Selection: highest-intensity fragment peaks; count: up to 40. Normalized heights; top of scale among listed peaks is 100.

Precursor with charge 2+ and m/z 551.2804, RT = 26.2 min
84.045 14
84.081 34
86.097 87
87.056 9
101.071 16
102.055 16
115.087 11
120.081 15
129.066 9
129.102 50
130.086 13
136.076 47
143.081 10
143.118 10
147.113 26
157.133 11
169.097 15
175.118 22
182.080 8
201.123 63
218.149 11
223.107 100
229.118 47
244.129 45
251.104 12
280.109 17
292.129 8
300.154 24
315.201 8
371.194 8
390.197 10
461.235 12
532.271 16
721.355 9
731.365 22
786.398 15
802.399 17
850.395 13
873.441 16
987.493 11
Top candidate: DLAAAQAAGDAK
Probability correct: 99%
Molecular formula: C45H76N14O18 | Calculated mass: 1100.5462 Da | Mass error: +0.0 ppm | Explained intensity: 57% | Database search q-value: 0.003
Assignments: L/I immonium = 86.097, a(2) = 201.123, y(1)-H2O = 129.102, b(2) = 229.118, K-NH3 immonium = 84.081, y(1) = 147.113, b(3) = 300.154, y(8) = 731.365, y(9) = 802.399, y(10) = 873.441, y(6) = 532.271, Q immonium = 101.071, Q-NH3 immonium = 84.045, y(1)-NH3 = 130.086, y(5) = 461.235, y(2) = 218.149, internal AA-CO = 115.087, internal AA = 143.081, y(4) = 390.197, internal AG = 129.066, b(4) = 371.194

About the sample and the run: Protein digestion was performed with trypsin. Mass spectrometer: Q Exactive Plus. Fragmentation method: HCD.